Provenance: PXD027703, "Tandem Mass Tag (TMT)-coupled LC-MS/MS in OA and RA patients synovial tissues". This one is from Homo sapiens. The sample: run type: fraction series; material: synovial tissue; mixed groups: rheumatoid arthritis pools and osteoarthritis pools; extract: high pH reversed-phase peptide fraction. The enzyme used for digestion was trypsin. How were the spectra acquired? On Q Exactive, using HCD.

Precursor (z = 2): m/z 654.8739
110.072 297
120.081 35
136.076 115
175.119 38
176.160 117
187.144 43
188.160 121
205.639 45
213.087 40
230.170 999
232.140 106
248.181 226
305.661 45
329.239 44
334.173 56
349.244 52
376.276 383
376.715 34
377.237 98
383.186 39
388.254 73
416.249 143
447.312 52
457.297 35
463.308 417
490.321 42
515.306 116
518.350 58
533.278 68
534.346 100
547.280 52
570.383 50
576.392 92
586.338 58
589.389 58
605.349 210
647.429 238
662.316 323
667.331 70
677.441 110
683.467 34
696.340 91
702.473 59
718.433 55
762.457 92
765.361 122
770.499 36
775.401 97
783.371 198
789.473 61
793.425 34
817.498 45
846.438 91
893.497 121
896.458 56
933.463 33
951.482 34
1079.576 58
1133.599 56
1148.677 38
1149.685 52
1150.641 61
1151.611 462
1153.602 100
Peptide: [+229.1629]-WMDLASK[+229.1629]
P(correct): 99%
Mods: a TMT 6/10/11-plex tag on the N-terminus and a TMT 6/10/11-plex tag on K7 | Formula: C54[13C]8H99N11[15N]2O15S | Monoisotopic mass: 1307.7313 Da | Precursor error: +1.5 ppm | Explained intensity: 42% | Protein match: Myosin-binding protein C, slow-type (MYBPC1, Q00872) | Measured neutral mass: 1307.733 Da | Stretches of unproven order: none
Peak labels: 376.276 y1; 463.308 y2; 534.346 y3; 647.429 y4; 762.457 y5; 893.497 y6; 416.249 b1; 662.316 b3; 775.401 b4; 846.438 b5; 933.463 b6; 388.254 a1; 230.170 intact tag
Probable second peptide in the scan: [+229.1629]-FIDIAAAK[+229.1629]/2 at m/z 653.91, with 447.312 y2; 490.321 b2; 518.350 y3; 589.389 y4; 605.349 b3; 702.473 y5; 718.433 b4; 789.473 b5; 817.498 y6